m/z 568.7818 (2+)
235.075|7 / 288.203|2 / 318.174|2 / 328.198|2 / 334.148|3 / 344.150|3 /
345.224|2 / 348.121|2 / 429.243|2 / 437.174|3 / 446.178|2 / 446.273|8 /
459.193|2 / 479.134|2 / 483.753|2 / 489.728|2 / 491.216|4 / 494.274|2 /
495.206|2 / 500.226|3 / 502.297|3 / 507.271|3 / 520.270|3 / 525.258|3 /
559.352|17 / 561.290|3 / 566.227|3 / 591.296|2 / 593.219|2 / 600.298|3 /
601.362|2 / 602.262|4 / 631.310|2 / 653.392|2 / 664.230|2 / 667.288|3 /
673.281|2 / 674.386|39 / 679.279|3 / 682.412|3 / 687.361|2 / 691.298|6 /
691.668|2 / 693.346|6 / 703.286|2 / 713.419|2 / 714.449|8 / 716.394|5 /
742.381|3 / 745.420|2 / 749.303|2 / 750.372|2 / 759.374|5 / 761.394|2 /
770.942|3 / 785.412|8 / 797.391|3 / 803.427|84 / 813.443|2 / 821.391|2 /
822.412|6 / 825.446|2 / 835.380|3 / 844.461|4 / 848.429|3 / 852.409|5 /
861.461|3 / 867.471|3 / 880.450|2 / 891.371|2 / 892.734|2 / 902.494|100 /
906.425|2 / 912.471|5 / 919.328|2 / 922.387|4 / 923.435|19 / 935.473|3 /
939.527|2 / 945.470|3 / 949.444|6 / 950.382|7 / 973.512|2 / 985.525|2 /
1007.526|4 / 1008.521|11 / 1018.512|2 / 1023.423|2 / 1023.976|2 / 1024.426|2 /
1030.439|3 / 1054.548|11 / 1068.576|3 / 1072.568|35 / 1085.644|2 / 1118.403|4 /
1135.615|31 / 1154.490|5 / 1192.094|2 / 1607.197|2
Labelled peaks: 288.203: y2 | 345.224: y3 | 446.273: y4 | 559.352: y5 | 674.386: y6 | 803.427: y7 | 902.494: y8 | 235.075: b2 | 691.298: b6 | 328.198: y3-NH3 | 429.243: y4-NH3 | 785.412: y7-H2O | 673.281: b6-H2O
First choice: SM[Oxidation]VEDITGLR
Certainty: 99%
Modifications: oxidation on M2
Elemental formula: C46H81N13O18S
Monoisotopic mass: 1135.5543 Da
Precursor mass error: -4.6 ppm
Intensity explained: 45%
Backbone bonds with an ion: 7 of 9
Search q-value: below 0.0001
Source protein: Desmoplakin (DSP, P15924)
Residues: 2792-2801
Species: Homo sapiens
Residues the ladder does not order: S1-M2, L9-R10

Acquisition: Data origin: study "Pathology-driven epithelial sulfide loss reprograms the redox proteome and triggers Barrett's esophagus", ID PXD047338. Sample from Homo sapiens. Experimental condition: material: esophageal biopsy. The peptides come from proteins digested with trypsin. Run on timsTOF Pro 2.